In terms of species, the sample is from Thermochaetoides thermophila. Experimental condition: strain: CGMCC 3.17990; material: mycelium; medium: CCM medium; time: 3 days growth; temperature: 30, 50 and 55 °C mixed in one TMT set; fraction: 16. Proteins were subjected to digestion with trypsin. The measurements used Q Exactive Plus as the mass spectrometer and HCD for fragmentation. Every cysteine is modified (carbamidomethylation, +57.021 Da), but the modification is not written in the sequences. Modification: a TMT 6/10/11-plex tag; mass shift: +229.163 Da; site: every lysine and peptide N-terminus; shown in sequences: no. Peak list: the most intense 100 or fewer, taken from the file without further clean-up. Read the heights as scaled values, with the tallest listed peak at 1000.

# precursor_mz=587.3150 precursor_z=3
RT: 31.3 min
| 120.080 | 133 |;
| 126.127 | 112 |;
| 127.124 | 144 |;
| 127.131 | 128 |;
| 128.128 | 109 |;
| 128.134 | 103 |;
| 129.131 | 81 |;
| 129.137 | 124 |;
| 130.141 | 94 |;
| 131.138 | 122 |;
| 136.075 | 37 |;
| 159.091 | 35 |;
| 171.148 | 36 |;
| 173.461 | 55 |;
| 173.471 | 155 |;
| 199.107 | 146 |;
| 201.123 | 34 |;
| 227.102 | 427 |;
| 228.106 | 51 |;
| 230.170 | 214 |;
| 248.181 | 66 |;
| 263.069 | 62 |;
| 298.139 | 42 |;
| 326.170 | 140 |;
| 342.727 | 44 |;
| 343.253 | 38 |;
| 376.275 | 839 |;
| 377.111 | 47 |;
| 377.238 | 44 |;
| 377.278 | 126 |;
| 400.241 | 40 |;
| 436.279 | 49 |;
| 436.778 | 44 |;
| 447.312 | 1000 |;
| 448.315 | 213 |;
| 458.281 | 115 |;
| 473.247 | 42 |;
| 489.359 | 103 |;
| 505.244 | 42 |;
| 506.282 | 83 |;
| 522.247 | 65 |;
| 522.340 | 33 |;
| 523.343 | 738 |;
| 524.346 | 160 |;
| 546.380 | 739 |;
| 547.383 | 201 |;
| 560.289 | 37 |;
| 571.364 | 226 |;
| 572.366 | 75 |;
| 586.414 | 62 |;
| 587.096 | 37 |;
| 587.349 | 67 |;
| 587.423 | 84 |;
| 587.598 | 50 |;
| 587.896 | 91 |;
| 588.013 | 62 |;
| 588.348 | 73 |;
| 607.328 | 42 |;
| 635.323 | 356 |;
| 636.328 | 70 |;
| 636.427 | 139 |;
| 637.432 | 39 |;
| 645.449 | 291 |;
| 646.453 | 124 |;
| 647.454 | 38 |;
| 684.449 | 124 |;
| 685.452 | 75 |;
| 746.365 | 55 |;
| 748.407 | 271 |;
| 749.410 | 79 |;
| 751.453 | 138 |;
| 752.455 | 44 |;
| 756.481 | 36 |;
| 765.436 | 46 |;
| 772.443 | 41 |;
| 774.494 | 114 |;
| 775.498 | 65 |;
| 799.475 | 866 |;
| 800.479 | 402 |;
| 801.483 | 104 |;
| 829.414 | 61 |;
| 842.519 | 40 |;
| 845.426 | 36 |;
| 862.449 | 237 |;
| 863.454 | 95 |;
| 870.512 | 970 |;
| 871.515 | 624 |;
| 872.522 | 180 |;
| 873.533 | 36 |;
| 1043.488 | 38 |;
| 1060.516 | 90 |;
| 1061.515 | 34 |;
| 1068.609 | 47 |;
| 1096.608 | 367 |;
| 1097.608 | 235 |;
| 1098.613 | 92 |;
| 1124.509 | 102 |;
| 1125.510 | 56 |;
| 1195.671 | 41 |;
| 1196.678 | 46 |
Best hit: FEELNM(+15.99)DLFK (confidence 99%)
Modified residues: oxidation on M6 | Chemical formula: C75[13C]8H128N14[15N]2O23S | Bonds covered: 9 of 9 | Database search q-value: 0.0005
Annotation: 376.275 = y1, 523.343 = y2, 635.323 = b3, 748.407 = b4, 862.449 = b5, 230.170 = intact tag, 524.346 = y2 M+1, 127.124 = tag reporter, 636.427 = y3, 751.453 = y4, 120.080 = F immonium, 127.131 = tag reporter, 377.278 = y1 M+1, 129.137 = tag reporter, 131.138 = tag reporter, 126.127 = tag reporter, 128.128 = tag reporter, 128.134 = tag reporter, 1124.509 = b7, 863.454 = b5 M+1, 130.141 = tag reporter, 1060.516 = b7-CH4SO, 506.282 = b2, 129.131 = tag reporter, 749.410 = b4 M+1, 636.328 = b3 M+1, 1125.510 = b7 M+1, 377.111 = int(NM(+15.99)D), 752.455 = y4 M+1, 377.238 = b1, 607.328 = a3, 637.432 = y3 M+1, 845.426 = b5-NH3, 1061.515 = b7-CH4SO M+1